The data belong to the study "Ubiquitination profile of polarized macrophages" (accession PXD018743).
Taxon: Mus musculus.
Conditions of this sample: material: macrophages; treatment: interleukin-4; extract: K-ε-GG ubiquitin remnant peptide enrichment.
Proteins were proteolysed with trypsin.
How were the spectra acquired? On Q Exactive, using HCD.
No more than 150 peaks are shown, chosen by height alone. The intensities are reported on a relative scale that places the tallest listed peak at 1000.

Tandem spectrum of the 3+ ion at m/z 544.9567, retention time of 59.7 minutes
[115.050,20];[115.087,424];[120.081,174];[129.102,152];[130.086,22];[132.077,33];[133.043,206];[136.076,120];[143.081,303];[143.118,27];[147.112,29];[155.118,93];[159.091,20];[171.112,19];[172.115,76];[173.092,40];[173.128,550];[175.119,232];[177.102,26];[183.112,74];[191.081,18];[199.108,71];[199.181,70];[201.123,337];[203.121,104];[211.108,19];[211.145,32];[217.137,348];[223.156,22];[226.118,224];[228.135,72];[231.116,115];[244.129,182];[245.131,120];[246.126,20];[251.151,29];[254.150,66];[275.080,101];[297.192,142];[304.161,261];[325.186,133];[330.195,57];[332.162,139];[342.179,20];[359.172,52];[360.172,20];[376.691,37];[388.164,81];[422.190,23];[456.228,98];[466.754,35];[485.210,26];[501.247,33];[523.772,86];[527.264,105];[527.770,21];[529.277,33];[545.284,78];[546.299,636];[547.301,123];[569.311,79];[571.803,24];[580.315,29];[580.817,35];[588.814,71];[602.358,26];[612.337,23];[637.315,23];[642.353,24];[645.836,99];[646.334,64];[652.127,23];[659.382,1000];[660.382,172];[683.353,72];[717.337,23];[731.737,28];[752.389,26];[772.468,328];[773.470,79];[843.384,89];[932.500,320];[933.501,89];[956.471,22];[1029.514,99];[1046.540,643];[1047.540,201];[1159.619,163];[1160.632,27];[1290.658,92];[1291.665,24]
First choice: AATVMINC[+57.0215]LLK[+114.0429]ER
Estimated probability: 99%
Modified residues: carbamidomethylation on C8 and a diglycine remnant of ubiquitin on K11; Elemental formula: C68H121N21O21S2; Explained intensity: 76%; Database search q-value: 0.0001; Taxon: Mus musculus
Explained peaks: y4 659.38 | y7 1046.54 | internal TV-CO 173.13 | a2 115.09 | internal MI-CO 217.14 | internal TV 201.12 | y5 772.47 | y6 932.50 | b2 143.08 | y2 304.16 | y1 175.12 | b3-H2O 226.12 | immonium C(cam) 133.04 | y7 isotope 1047.54 | b3 244.13 | y4 isotope 660.38 | y8 1159.62 | internal TVM 332.16 | b4-H2O 325.19 | internal MI 245.13 | internal VM 231.12 | internal VM-CO 203.12 | internal NC[+57.0215] 275.08 | y7-NH3 1029.51 | y9 2+ 645.84 | b5-H2O 456.23 | y9 1290.66 | y6 isotope 933.50 | b8-H2O 843.38 | y7 2+ 523.77 | internal INC[+57.0215] 388.16 | b6-H2O 569.31 | y5 isotope 773.47 | internal TV-H2O 183.11 | internal IN 228.14 | b7-H2O 683.35 | y9 2+ isotope 646.33 | y4 2+ 330.20 | internal MIN 359.17 | internal AT 173.09 | y6 2+ 466.75 | y8 2+ isotope 580.82 | internal INC[+57.0215]L 501.25 | y3-NH3 529.28 | y8 2+ 580.32 | y8 isotope 1160.63 | y4-NH3 642.35 | y9 isotope 1291.67 | y8-NH3 2+ 571.80 | b9-H2O 956.47 | internal MIN isotope 360.17